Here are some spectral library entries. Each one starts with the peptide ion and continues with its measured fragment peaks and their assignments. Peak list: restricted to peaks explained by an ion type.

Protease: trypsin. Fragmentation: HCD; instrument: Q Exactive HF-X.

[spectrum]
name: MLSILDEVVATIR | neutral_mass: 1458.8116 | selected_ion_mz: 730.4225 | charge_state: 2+
mz	abundance	annotation
104.055	15	imm. M
173.131	21	LS-CO internal
175.121	11	y1
201.126	18	LS internal
217.140	91	a2
245.135	51	b2
288.206	5	y2
296.201	8	LSI-H2O internal
314.157	54	b3-H2O
314.210	10	LSI internal
332.168	40	b3
358.164	3	LDE internal
389.255	12	y3
417.259	10	a4
427.242	25	b4-H2O
427.297	3	LSIL internal
429.240	4	SILD internal
445.254	10	b4
460.294	25	y4
559.363	31	y5
658.433	26	y6
787.477	33	y7
884.495	3	y8-H2O
902.505	97	y8
1015.591	100	y9
1128.676	22	y10
1215.709	68	y11
1328.790	4	y12
Chance of being right: 0.99

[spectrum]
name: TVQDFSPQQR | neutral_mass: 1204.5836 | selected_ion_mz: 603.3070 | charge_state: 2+
mz	abundance	annotation
101.072	26	imm. Q
120.082	26	imm. F
173.131	100	a2
175.121	19	y1
201.126	34	b2
228.137	21	VQ internal
244.096	18	QD internal
257.126	15	QQ internal
303.182	6	y2
343.168	7	VQD internal
494.242	49	y8-H2O^2
528.295	56	y4
615.328	44	y5
762.398	45	y6
877.426	49	y7
988.461	14	y8-NH3
1005.486	53	y8
Chance of being right: 0.99

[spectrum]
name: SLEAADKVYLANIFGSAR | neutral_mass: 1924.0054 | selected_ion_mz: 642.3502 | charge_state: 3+
mz	abundance	annotation
120.083	37	imm. F
136.077	23	imm. Y
173.131	100	a2
175.121	14	y1
186.089	7	AN internal
201.126	48	b2
330.170	11	b3
390.214	39	y4
401.209	11	b4
537.285	90	y5
650.371	17	y6
764.415	25	y7
798.439	7	y15^2
814.441	12	b8
835.453	21	y8
862.961	9	y16^2
948.540	9	y9
977.507	14	b9
1111.606	18	y10
Chance of being right: 0.99

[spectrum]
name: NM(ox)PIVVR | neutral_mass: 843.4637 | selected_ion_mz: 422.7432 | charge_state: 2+
mz	abundance	annotation
175.121	19	y1
198.090	10	b2-CH4SO
262.089	24	b2
292.203	10	y5^2
583.400	100	y5
Chance of being right: 0.90